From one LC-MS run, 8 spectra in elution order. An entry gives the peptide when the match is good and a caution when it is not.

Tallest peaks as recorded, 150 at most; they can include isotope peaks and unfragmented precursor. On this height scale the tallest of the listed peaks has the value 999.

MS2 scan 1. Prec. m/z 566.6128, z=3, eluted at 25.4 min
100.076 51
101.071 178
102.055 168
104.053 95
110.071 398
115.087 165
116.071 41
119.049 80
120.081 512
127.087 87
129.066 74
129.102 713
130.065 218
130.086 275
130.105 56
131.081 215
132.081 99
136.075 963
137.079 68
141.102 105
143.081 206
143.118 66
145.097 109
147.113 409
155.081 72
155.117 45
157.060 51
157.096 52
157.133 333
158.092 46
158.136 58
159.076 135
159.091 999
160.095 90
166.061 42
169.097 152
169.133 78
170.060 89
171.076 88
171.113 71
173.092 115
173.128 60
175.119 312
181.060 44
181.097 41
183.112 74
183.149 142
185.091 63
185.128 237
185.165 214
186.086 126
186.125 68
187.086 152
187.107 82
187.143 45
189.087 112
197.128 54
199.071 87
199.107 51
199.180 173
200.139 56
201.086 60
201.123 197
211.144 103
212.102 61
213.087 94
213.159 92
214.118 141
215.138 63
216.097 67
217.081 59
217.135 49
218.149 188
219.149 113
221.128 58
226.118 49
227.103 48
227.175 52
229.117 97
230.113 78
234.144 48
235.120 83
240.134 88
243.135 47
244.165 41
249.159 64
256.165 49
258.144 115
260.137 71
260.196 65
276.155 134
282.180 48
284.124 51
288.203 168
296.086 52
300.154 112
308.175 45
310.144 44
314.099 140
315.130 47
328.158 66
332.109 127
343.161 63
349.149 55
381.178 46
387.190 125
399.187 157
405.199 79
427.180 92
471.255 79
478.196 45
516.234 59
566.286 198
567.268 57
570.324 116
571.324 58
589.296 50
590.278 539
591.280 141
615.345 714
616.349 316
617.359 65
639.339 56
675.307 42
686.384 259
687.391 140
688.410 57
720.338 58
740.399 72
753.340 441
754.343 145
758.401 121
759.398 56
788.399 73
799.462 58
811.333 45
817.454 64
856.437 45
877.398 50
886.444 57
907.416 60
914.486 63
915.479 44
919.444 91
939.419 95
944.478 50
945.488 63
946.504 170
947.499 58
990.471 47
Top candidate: KNVEVSTWYGQEEK via the M+1 peak
Probability correct: 99%
Lower-ranked matches: nothing close
Modified residues: none
Explained intensity: 35%
Bonds covered: 8 of 13
Protein match: Dynein intermediate chain 3, ciliary (PCOR1329_LOCUS31560, A0ABN9SQ60)
Peak identities: imm Q = 101.071; imm E = 102.055; y1-H2O = 129.102; y1-NH3 = 130.086; y1-H2O M+1 = 130.105; imm Y = 136.075; imm Y M+1 = 137.079; y1 = 147.113; imm W = 159.091; imm W M+1 = 160.095; b2-NH3 = 226.118; y2-H2O = 258.144; y2 = 276.155; int. GQE = 315.130; int. NVE = 343.161; int. YGQ = 349.149; y3-H2O = 387.190; y3 = 405.199; b4 = 471.255; y4-NH3 = 516.234; b5 = 570.324; b5 M+1 = 571.324; y5 = 590.278; y5 M+1 = 591.280; b6-H2O = 639.339; b7-H2O = 740.399; y6 = 753.340; y6 M+1 = 754.343; b7 = 758.401; b7 M+1 = 759.398; y7 = 939.419; b8 = 944.478; b8 M+1 = 945.488

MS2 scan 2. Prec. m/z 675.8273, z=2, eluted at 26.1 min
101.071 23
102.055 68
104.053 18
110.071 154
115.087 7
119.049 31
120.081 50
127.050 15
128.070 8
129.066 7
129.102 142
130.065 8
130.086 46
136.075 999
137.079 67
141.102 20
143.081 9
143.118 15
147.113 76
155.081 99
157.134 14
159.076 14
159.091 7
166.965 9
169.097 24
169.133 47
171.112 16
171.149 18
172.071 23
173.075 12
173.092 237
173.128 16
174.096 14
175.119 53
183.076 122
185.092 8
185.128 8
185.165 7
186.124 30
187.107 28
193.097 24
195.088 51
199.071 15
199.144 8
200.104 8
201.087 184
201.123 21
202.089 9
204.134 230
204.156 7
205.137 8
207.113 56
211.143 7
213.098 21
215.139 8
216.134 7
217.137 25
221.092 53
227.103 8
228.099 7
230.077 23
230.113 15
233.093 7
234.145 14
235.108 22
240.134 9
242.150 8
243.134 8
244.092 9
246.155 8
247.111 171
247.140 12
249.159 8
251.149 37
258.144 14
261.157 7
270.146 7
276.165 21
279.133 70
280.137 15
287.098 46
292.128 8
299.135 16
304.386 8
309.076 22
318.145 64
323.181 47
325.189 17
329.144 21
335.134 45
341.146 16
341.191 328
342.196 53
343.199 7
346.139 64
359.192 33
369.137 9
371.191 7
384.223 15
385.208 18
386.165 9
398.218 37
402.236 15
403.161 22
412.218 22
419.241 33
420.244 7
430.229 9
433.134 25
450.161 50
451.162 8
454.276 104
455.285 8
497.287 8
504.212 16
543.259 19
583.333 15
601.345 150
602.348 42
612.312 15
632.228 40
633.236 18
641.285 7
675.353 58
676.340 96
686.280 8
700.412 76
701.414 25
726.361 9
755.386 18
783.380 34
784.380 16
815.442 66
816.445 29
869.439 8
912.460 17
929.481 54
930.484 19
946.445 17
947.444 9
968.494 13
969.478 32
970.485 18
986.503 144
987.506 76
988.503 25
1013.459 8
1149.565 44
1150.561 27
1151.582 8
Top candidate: EAYGNDVFLHGK via the M+1 peak
Probability correct: 99%
Lower-ranked matches: nothing close
Modified residues: none
Explained intensity: 72%
Bonds covered: 10 of 11
Protein match: CSD domain-containing protein (PCOR1329_LOCUS49602, A0ABN9ULG4)
Peak identities: a1 = 102.055; imm H = 110.071; imm F = 120.081; y1-H2O = 129.102; y1-NH3 = 130.086; imm Y = 136.075; imm Y M+1 = 137.079; y1 = 147.113; int. GN = 172.071; a2 = 173.092; a2 M+1 = 174.096; b2-H2O = 183.076; y2-H2O = 186.124; y2-NH3 = 187.107; int. YG-CO = 193.097; int. HG = 195.088; b2 = 201.087; b2 M+1 = 202.089; y2 = 204.134; y2 M+1 = 205.137; int. AY-CO = 207.113; int. YG = 221.092; int. ND = 230.077; int. AY = 235.108; int. LH = 251.149; int. FL = 261.157; int. GND = 287.098; int. AYG = 292.128; y3-H2O = 323.181; int. NDV = 329.144; int. YGN = 335.134; y3 = 341.191; y3 M+1 = 342.196; y3 M+2 = 343.199; b3-H2O = 346.139; int. GNDV = 386.165; int. FLH = 398.218; b4-H2O = 403.161; int. YGND = 450.161; int. YGND M+1 = 451.162; y4 = 454.276; int. VFLH = 497.287; y5 = 601.345; y5 M+1 = 602.348; b6-H2O = 632.228; b6-H2O M+1 = 633.236; y6 = 700.412; y6 M+1 = 701.414; y7 = 815.442; y7 M+1 = 816.445; y8-NH3 = 912.460; y8 = 929.481; y8 M+1 = 930.484; y9-H2O = 968.494; y9-NH3 = 969.478; y9-NH3 M+1 = 970.485; y9 = 986.503; y9 M+1 = 987.506; y9 M+2 = 988.503; y10 = 1149.565; y10 M+1 = 1150.561

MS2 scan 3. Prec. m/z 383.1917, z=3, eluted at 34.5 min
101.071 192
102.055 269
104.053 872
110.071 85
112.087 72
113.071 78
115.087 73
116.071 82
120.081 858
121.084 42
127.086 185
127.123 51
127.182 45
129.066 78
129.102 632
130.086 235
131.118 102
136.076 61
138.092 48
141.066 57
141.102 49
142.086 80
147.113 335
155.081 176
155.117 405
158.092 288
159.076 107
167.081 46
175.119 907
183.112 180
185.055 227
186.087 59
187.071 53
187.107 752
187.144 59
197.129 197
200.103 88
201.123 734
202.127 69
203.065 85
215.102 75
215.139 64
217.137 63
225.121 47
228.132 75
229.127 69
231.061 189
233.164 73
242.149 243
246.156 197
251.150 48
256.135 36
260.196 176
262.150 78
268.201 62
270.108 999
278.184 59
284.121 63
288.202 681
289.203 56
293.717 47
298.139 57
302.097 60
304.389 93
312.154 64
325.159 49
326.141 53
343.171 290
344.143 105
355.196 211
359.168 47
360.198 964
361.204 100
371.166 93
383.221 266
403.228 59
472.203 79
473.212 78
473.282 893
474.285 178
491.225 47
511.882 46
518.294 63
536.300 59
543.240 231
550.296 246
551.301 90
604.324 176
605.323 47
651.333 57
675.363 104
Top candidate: DDLQAMINAR via the M+1 peak
Probability correct: 99%
Lower-ranked matches: nothing close
Modified residues: none
Explained intensity: 35%
Bonds covered: 8 of 9
Protein match: C3H1-type domain-containing protein (PCOR1329_LOCUS75447, A0ABN9XCA4)
Peak identities: imm Q = 101.071; imm M = 104.053; imm R-NH3 = 112.087; y1-NH3 = 158.092; y1 = 175.119; a2 = 203.065; y2-NH3 = 229.127; b2 = 231.061; y2 = 246.156; y3-NH3 = 343.171; b3 = 344.143; y3 = 360.198; y3 M+1 = 361.204; b4 = 472.203; y4 = 473.282; y4 M+1 = 474.285; b5 = 543.240; y5 = 604.324; y5 M+1 = 605.323; y6 = 675.363

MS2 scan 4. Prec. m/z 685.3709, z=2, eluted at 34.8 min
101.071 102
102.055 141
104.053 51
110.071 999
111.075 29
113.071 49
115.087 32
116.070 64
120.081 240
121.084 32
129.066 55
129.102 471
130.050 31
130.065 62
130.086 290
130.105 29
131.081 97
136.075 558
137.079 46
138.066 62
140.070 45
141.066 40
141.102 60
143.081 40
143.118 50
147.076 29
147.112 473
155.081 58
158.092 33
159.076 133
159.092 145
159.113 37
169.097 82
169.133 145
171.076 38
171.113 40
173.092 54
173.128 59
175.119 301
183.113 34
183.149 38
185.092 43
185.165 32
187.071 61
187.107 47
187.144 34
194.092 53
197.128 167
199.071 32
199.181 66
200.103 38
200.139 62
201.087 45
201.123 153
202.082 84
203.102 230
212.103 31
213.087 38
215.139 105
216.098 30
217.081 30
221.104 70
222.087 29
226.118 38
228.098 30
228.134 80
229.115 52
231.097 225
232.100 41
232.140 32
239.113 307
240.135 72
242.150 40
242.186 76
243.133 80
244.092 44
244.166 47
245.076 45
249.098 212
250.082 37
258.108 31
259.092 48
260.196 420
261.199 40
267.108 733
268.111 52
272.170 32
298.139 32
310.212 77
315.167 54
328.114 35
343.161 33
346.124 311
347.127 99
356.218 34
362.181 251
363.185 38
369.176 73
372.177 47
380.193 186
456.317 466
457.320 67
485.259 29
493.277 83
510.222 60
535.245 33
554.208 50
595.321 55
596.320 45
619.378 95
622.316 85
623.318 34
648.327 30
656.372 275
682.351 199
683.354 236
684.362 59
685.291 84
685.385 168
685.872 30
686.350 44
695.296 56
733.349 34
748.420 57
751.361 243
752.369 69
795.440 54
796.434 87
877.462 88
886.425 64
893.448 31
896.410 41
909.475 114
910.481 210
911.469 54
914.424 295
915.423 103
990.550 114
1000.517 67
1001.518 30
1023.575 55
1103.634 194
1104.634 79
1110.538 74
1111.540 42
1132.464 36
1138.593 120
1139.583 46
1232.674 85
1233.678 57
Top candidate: not identified

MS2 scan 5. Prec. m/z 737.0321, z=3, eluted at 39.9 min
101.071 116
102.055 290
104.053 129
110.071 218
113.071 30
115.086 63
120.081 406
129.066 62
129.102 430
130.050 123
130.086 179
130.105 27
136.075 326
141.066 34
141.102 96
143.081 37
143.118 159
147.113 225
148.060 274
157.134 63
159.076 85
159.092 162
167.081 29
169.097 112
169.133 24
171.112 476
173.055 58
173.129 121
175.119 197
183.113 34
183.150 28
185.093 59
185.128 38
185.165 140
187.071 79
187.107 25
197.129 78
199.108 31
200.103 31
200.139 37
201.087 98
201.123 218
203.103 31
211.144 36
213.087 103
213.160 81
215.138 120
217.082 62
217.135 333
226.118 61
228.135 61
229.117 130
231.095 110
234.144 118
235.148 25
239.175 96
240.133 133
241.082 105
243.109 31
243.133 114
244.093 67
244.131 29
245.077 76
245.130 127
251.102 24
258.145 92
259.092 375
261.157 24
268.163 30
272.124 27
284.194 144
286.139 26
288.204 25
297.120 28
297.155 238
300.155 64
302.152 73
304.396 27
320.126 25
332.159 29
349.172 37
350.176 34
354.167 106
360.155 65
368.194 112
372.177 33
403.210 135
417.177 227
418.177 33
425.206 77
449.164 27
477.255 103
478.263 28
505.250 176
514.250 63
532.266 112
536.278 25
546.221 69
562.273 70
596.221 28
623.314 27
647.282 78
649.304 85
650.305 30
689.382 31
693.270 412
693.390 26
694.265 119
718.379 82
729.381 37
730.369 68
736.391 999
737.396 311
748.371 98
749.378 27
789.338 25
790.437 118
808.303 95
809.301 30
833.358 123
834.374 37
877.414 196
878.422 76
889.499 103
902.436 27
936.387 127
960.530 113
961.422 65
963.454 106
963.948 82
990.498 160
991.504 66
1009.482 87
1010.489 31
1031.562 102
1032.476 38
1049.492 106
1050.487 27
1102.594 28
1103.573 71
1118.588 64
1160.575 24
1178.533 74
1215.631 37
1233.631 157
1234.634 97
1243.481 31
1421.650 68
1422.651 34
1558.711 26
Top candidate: not identified

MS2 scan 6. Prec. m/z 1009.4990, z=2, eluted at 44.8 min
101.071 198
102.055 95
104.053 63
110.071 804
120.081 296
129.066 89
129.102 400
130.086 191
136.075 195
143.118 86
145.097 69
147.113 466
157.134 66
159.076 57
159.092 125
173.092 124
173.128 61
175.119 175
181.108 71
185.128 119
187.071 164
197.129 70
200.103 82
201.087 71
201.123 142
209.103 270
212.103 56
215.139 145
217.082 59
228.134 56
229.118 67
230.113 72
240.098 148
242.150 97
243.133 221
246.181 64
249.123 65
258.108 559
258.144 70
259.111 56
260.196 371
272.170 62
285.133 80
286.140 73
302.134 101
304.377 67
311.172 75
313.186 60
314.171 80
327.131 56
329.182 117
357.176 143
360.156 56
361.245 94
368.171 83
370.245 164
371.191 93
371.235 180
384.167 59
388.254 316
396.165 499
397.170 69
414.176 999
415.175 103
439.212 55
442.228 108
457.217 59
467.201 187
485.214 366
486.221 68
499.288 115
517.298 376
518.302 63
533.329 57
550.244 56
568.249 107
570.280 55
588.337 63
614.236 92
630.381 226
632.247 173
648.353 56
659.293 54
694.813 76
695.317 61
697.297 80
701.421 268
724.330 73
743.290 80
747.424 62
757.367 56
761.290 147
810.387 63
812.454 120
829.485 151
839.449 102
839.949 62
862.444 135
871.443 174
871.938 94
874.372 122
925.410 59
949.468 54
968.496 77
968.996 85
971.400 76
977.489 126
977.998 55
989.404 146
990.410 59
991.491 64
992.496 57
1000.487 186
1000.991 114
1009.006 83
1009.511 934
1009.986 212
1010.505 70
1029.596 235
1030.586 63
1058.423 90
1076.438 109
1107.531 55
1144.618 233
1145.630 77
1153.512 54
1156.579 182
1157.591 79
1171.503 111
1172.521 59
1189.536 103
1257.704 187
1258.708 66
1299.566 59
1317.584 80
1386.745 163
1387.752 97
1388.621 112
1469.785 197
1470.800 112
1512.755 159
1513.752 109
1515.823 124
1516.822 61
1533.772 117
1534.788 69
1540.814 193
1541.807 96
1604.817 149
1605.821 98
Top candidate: none found

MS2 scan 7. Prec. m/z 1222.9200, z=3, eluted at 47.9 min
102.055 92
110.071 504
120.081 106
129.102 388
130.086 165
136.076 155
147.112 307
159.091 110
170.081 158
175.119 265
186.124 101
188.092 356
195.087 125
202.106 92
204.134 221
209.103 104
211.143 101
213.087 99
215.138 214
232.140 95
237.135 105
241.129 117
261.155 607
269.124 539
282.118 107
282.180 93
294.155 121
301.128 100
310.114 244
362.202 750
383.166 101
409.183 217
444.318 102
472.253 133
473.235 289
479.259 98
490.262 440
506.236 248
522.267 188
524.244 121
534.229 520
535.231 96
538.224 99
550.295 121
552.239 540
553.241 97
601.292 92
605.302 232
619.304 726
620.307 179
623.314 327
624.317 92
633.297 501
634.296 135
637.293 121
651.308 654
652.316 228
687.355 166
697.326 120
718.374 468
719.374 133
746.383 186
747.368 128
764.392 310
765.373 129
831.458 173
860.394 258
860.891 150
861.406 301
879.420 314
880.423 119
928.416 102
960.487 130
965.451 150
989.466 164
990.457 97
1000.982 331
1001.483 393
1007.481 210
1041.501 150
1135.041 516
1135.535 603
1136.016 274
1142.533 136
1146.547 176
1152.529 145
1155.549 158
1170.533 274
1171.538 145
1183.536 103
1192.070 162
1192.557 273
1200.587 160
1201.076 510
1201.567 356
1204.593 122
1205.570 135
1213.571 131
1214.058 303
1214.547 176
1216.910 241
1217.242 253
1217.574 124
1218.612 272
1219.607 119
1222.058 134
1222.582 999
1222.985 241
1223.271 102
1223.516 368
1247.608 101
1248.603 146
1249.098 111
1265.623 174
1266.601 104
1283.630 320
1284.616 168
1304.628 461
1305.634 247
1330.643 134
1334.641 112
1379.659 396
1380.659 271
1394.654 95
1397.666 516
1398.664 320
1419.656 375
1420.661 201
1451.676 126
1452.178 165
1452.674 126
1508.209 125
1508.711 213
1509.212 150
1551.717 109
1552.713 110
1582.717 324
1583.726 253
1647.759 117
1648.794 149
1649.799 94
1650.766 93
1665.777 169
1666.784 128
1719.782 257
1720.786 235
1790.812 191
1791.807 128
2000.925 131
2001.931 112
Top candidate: ELN(+0.98)GHVLDQYLNPGNPLAHYDGTGEEIVEQTGGK via the M+1 peak
Probability correct: 90%
Lower-ranked matches: nothing close
Modified residues: deamidation on N3
Explained intensity: 74%
Bonds covered: 24 of 33
Peak identities: a1 = 102.055; imm H = 110.071; y1-H2O = 129.102; y1-NH3 = 130.086; imm Y = 136.076; y1 = 147.112; y2-H2O = 186.124; int. GH = 195.087; y2 = 204.134; int. AH = 209.103; int. PL = 211.143; a2 = 215.138; int. HV = 237.135; y3 = 261.155; int. NPG = 269.124; int. PLA = 282.180; int. GHV = 294.155; int. HY = 301.128; int. N(+0.98)GH = 310.114; y4 = 362.202; int. NPGN = 383.166; int. N(+0.98)GHV = 409.183; y5-H2O = 472.253; y5-NH3 = 473.235; int. PGNPL = 479.259; y5 = 490.262; a5 = 524.244; b5-H2O = 534.229; b5-H2O M+1 = 535.231; int. PGNPLA = 550.295; b5 = 552.239; b5 M+1 = 553.241; y6-H2O = 601.292; y6 = 619.304; y6 M+1 = 620.307; a6 = 623.314; a6 M+1 = 624.317; b6-H2O = 633.297; b6-H2O M+1 = 634.296; b6 = 651.308; b6 M+1 = 652.316; int. PLAHYD = 697.326; y7 = 718.374; y7 M+1 = 719.374; b7-H2O = 746.383; b7-NH3 = 747.368; b7 = 764.392; y8 = 831.458; y16(2+) = 860.394; y16(2+) M+1 = 860.891; b8-H2O = 861.406; b8 = 879.420; b8 M+1 = 880.423; y9 = 960.487; b9-H2O = 989.466; b9-NH3 = 990.457; y19(2+) = 1000.982; y19(2+) M+1 = 1001.483; b9 = 1007.481; y22(2+) = 1135.041; y22(2+) M+1 = 1135.535; b10-H2O = 1152.529; b10 = 1170.533; b10 M+1 = 1171.538; y23-NH3(2+) = 1183.536; y23(2+) = 1192.070; prec-NH3(3+) = 1216.910; prec-NH3(3+) M+1 = 1217.242; prec-NH3(3+) M+2 = 1217.574; prec(3+) = 1222.582; y12 = 1247.608; y24(2+) = 1248.603; y24(2+) M+1 = 1249.098; b11-H2O = 1265.623; b11-NH3 = 1266.601; b11 = 1283.630; y13 = 1304.628; y13 M+1 = 1305.634; b12-H2O = 1379.659; b12-H2O M+1 = 1380.659; b12 = 1397.666; b12 M+1 = 1398.664; y14 = 1419.656; y14 M+1 = 1420.661; y27(2+) = 1451.676; y27(2+) M+1 = 1452.178; y27(2+) M+2 = 1452.674; y28(2+) = 1508.209; y28(2+) M+1 = 1508.711; y28(2+) M+2 = 1509.212; y15 = 1582.717; y15 M+1 = 1583.726; b15-H2O = 1647.759; b15 = 1665.777; b15 M+1 = 1666.784; y16 = 1719.782; y16 M+1 = 1720.786; y17 = 1790.812; y17 M+1 = 1791.807

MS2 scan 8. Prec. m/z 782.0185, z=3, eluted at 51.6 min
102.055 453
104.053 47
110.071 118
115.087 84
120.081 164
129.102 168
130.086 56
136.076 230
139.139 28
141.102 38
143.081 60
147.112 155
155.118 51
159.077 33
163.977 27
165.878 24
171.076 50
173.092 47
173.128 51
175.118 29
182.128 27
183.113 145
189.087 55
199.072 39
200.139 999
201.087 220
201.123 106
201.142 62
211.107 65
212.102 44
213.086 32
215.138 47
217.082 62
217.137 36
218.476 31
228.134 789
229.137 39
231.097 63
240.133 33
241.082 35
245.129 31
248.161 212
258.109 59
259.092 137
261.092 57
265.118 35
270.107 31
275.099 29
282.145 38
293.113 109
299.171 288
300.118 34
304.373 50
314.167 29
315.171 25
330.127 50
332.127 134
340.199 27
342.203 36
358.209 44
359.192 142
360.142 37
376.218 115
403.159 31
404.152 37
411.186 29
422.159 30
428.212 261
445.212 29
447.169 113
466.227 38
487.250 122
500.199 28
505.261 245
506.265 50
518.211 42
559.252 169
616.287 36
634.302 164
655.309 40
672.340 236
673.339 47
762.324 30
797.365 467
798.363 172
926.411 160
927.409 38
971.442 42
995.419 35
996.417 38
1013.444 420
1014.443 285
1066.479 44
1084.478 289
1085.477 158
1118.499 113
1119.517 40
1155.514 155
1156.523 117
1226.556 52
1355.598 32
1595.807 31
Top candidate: unidentified

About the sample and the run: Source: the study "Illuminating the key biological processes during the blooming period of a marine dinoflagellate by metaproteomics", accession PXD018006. Source organism: Prorocentrum donghaiense. The enzyme used for digestion was trypsin. Data were collected with HCD fragmentation on Q Exactive HF.